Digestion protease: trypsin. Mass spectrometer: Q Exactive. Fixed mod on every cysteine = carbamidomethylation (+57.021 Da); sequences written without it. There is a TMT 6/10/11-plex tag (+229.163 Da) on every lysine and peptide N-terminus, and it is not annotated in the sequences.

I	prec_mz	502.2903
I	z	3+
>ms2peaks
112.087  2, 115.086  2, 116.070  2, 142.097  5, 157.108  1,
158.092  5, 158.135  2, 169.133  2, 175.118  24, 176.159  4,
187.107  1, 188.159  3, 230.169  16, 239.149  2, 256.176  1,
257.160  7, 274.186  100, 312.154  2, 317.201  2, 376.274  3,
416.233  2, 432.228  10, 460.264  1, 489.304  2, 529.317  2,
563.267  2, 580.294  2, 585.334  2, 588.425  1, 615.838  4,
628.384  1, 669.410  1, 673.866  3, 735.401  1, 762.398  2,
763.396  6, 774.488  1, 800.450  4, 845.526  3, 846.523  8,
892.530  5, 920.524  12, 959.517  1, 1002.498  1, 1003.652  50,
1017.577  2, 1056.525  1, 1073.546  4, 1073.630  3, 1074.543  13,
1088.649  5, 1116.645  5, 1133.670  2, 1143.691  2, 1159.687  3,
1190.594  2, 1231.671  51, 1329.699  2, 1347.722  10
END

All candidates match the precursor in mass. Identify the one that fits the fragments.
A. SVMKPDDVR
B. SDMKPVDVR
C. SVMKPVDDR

Answer: B
Matched b and y ions: 5 for A, 11 for B and 2 for C.

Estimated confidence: 0.99
Marked peaks: 274.186 -> y2, 1231.671 -> b7, 175.118 -> y1, 230.169 -> intact tag, 920.524 -> b4, 432.228 -> b2, 257.160 -> y2-NH3, 158.092 -> y1-NH3, 1088.649 -> a6, 892.530 -> a4, 1116.645 -> b6, 1073.630 -> y7, 312.154 -> internal PVD, 112.087 -> R-NH3 immonium, 563.267 -> b3, 585.334 -> y5, 317.201 -> b1, 489.304 -> internal MK, 1017.577 -> b5, 256.176 -> y2-H2O, 669.410 -> internal KPVD, 157.108 -> y1-H2O